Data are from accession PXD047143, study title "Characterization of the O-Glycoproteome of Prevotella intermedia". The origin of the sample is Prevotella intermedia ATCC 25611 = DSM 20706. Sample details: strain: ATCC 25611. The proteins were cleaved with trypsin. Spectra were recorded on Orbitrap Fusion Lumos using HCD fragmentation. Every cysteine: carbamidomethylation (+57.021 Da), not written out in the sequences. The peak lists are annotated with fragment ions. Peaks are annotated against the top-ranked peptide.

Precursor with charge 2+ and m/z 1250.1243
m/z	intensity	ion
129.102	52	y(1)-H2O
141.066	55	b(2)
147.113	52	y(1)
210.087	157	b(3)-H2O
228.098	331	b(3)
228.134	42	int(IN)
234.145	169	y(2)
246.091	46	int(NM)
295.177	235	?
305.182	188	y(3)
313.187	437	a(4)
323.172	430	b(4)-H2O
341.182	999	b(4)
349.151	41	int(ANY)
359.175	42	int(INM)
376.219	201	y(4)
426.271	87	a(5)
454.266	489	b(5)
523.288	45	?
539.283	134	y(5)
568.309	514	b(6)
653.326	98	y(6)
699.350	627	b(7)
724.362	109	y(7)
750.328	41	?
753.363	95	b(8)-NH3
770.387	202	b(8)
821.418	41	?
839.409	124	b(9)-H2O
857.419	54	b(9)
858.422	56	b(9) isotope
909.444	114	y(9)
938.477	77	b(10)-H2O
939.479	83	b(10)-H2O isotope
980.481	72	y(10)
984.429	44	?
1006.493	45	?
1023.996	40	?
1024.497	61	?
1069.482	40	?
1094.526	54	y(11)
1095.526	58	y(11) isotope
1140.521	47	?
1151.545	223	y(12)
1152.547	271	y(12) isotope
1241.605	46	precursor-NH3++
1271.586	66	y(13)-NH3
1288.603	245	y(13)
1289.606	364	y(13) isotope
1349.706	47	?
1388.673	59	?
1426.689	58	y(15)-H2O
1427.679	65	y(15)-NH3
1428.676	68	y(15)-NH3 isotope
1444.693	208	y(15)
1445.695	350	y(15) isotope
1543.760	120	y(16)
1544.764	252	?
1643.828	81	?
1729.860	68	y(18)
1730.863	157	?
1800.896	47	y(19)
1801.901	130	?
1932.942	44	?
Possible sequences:
#1 [Delta:H(2)C(2)]-GGSIINMASVVGVHGNAGQANYAASK (very likely)
Precursor error: +0.2 ppm; Explained intensity: 86%; Backbone bonds with an ion: 22 of 25; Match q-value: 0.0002; Source protein: 3-oxoacyl-[acyl-carrier-protein] reductase (fabG, A0A0H5BA35); Species: Prevotella intermedia; Measured neutral mass: 2498.234 Da; Order not fixed by the main ion series: G1-G2, G12-V13, G18-Q19